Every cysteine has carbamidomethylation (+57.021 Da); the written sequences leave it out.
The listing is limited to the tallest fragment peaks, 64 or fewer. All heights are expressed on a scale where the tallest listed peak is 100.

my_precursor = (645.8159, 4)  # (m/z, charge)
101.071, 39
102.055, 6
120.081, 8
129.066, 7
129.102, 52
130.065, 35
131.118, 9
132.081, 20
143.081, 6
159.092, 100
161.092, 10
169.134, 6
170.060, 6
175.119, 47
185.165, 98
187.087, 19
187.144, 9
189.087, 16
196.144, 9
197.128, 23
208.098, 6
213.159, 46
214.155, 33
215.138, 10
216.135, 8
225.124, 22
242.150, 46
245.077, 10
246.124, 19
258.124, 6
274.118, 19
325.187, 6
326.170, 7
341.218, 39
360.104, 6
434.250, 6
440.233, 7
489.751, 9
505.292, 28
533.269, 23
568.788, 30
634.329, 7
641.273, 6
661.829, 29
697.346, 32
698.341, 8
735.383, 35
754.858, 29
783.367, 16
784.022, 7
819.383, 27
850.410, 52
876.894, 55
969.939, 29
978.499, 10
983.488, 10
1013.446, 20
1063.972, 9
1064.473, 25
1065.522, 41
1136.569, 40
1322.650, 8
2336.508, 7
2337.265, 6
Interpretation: VLQLTSWDEDAWASKDTEAMKR
Confidence in the match: confident
Modifications: none
Elemental formula: C112H174N30O38S
Theoretical neutral mass: 2579.2326 Da
Matched intensity: 78%
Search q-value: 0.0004
Species: Homo sapiens
Measured neutral mass: 2579.234 Da
Labelled peaks:
101.071, 39 [immonium Q]
102.055, 6 [immonium E]
120.081, 8 [?]
129.066, 7 [?]
129.102, 52 [?]
130.065, 35 [?]
131.118, 9 [?]
132.081, 20 [?]
143.081, 6 [?]
159.092, 100 [immonium W]
161.092, 10 [internal-TS-CO]
169.134, 6 [?]
170.060, 6 [?]
175.119, 47 [y1]
185.165, 98 [a2]
187.087, 19 [?]
187.144, 9 [internal-LT-CO]
189.087, 16 [internal-TS]
196.144, 9 [?]
197.128, 23 [internal-LT-H2O]
208.098, 6 [?]
213.159, 46 [b2]
214.155, 33 [internal-LQ-CO]
215.138, 10 [internal-LT]
216.135, 8 [internal-SK]
225.124, 22 [?]
242.150, 46 [internal-LQ]
245.077, 10 [internal-DE]
246.124, 19 [internal-SW-CO]
258.124, 6 [internal-AW]
274.118, 19 [internal-SW]
325.187, 6 [?]
326.170, 7 [?]
341.218, 39 [b3]
360.104, 6 [internal-DED]
434.250, 6 [y3]
440.233, 7 [?]
489.751, 9 [y8++]
505.292, 28 [y4]
533.269, 23 [y9++]
568.788, 30 [y10++]
634.329, 7 [y5]
641.273, 6 [?]
661.829, 29 [y11++]
697.346, 32 [y12++]
698.341, 8 [?]
735.383, 35 [y6]
754.858, 29 [y13++]
783.367, 16 [?]
784.022, 7 [?]
819.383, 27 [y14++]
850.410, 52 [y7]
876.894, 55 [y15++]
969.939, 29 [y16++]
978.499, 10 [y8]
983.488, 10 [?]
1013.446, 20 [y17++]
1063.972, 9 [y18++]
1064.473, 25 [?]
1065.522, 41 [y9]
1136.569, 40 [y10]
1322.650, 8 [y11]
2336.508, 7 [?]
2337.265, 6 [?]

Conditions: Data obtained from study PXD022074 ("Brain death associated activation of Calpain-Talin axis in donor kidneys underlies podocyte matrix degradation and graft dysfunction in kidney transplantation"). Origin (species): Homo sapiens. Recorded for this sample: run type: fraction series; material: kidney cortex biopsy, pooled; fraction: gel slice 06. The protein sample was treated with trypsin for digestion. Data acquired on Q Exactive HF.